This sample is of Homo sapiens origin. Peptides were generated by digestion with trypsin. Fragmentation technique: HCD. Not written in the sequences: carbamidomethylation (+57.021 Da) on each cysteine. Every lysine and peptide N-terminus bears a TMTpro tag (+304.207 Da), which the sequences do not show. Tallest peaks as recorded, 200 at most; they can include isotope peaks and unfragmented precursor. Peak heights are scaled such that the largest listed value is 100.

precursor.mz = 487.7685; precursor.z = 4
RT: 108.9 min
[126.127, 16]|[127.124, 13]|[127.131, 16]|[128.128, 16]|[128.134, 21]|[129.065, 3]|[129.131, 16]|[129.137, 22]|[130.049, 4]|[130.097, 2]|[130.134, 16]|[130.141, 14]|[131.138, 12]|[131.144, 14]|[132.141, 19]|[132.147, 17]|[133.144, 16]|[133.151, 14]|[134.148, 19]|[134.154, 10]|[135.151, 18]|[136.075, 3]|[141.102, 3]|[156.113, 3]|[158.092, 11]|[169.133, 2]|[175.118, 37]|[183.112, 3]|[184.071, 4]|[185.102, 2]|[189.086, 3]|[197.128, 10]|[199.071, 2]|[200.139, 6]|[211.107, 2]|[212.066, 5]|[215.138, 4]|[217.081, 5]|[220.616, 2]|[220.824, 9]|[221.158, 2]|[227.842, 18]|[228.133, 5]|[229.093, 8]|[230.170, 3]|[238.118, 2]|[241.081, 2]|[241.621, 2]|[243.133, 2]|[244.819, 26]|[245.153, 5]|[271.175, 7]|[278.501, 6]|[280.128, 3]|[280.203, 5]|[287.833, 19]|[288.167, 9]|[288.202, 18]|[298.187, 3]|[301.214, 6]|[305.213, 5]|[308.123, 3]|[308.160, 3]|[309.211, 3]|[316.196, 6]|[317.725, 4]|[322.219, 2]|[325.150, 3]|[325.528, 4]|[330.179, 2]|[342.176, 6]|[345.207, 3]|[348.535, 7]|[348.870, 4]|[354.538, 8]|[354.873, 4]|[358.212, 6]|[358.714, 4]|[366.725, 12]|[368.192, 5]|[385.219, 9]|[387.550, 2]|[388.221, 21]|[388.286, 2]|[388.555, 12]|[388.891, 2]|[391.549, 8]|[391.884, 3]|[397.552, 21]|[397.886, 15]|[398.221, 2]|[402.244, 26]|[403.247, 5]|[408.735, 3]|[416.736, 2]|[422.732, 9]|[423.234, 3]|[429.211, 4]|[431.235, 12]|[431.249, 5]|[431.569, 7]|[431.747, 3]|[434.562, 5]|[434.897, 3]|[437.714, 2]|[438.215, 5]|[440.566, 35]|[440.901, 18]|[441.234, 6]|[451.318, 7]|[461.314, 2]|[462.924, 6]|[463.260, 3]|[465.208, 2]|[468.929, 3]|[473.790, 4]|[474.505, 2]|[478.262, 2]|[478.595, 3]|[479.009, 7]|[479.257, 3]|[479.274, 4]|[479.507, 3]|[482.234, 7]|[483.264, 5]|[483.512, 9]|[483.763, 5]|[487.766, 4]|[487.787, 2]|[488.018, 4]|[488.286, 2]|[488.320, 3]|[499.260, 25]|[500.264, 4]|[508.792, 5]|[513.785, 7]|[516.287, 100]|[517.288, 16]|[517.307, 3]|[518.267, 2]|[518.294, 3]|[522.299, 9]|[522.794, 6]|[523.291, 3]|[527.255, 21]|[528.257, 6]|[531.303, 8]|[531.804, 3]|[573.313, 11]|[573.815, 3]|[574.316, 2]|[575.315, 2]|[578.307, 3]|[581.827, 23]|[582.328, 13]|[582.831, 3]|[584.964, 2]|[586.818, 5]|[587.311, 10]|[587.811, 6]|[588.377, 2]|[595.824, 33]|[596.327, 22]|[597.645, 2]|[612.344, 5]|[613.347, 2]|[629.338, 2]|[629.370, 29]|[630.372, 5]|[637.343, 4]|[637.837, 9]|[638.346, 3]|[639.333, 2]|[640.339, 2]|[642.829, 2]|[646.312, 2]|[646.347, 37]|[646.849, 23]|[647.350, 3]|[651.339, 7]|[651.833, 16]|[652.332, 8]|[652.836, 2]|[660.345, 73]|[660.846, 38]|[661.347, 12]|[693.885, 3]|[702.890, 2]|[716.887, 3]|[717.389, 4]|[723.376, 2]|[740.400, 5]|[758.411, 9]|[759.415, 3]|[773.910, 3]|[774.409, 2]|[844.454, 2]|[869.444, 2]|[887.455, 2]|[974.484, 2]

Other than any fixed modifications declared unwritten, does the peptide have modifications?
Modifications to report: none.

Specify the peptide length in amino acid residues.
It contains 13 residues.

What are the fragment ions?
y1 at 175.12, y2 at 288.20, y3 at 402.24, y4 at 516.29, y5 at 629.37, y6 at 758.41, y7 at 887.46, y8 at 974.48, b1 at 461.31, b2++ at 309.21, b3++ at 366.73, b3+++ at 244.82, b4++ at 431.25, b4+++ at 287.83, b5+++ at 325.53, b6++ at 531.30, b6+++ at 354.54, b7++ at 595.82, b7+++ at 397.55, b8++ at 660.35, b8+++ at 440.57, b9++ at 716.89, b9+++ at 478.26, b10++ at 773.91, y1-NH3 at 158.09, y2-NH3 at 271.18, y3-NH3 at 385.22, y4-NH3 at 499.26, y5-NH3 at 612.34, y6-H2O at 740.40, y7-H2O at 869.44, b3-NH3++ at 358.21, b4-NH3 at 844.45, b4-NH3++ at 422.73, b5-NH3++ at 479.27, b6-H2O++ at 522.30, b6-NH3++ at 522.79, b7-H2O++ at 586.82, b7-NH3++ at 587.31, b8-H2O++ at 651.34, b8-NH3++ at 651.83, prec-H2O++++ at 483.26, prec-NH3++++ at 483.51, prec++++ at 487.77, internal SE-CO at 189.09, internal SE-H2O at 199.07, internal IN-CO at 200.14, internal EL-CO at 215.14, internal SE at 217.08, internal IN at 228.13, internal NN at 229.09, internal EL at 243.13, internal INN at 342.18, intact tag at 305.21, reporter ion at 126.13, reporter ion at 127.12, reporter ion at 127.13, reporter ion at 128.13, reporter ion at 128.13, reporter ion at 129.13, reporter ion at 129.14, reporter ion at 130.13, reporter ion at 130.14, reporter ion at 131.14, reporter ion at 131.14, reporter ion at 132.14, reporter ion at 132.15, reporter ion at 133.14, reporter ion at 133.15, reporter ion at 134.15, reporter ion at 134.15, reporter ion at 135.15, b3+++ isotope at 245.15, b4+++ isotope at 288.17, b6+++ isotope at 354.87, b3-NH3++ isotope at 358.71, b7+++ isotope at 397.89, b7+++ 2nd isotope at 398.22, y3 isotope at 403.25, b4-NH3++ isotope at 423.23, b4++ isotope at 431.75, b8+++ isotope at 440.90, b8+++ 2nd isotope at 441.23, b9+++ isotope at 478.60, prec-NH3++++ isotope at 483.76, prec++++ isotope at 488.02, y4-NH3 isotope at 500.26, y4 isotope at 517.29, y4 2nd isotope at 518.29, b6-NH3++ isotope at 523.29, b6++ isotope at 531.80, b7-NH3++ isotope at 587.81, b7++ isotope at 596.33, y5-NH3 isotope at 613.35, y5 isotope at 630.37, b8-NH3++ isotope at 652.33, b8-NH3++ 2nd isotope at 652.84, b8++ isotope at 660.85, b8++ 2nd isotope at 661.35, b9++ isotope at 717.39, y6 isotope at 759.42, b10++ isotope at 774.41

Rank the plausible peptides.
RRDELSEEINNLR
Reliability: 99%

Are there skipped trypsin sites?
Missed after R1 and R2; count 2.

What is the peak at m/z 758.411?
The ion y6 accounts for m/z 758.411: the last 6 residues (EINNLR), charge 1+.